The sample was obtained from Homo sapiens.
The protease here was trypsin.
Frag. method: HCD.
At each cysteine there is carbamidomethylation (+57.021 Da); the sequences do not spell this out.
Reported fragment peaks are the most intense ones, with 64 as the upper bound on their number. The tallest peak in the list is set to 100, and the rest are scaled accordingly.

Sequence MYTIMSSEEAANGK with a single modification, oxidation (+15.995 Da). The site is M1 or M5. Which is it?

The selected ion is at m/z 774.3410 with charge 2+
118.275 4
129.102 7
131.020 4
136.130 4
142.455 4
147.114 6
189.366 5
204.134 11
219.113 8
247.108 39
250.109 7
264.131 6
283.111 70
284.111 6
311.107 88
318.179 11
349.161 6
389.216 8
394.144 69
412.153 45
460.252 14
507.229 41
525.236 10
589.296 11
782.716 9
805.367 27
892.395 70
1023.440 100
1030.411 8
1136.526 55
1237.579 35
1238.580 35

Fits M1, not M5: b2 at 311.107, y10 at 1023.440 and y11 at 1136.526. Result: site M1, M(ox)YTIMSSEEAANGK.

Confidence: 99%
Explained peaks:
- y1, 147.11
- y2, 204.13
- y3, 318.18
- y4, 389.22
- y5, 460.25
- y6, 589.30
- y8, 805.37
- y9, 892.40
- y10, 1023.44
- y11, 1136.53
- y12, 1237.58
- b2, 311.11
- b3, 412.15
- b4, 525.24
- y1-H2O, 129.10
- b2-CH4SO, 247.11
- b3-H2O, 394.14
- b4-H2O, 507.23
- a2, 283.11
- y12 iso1, 1238.58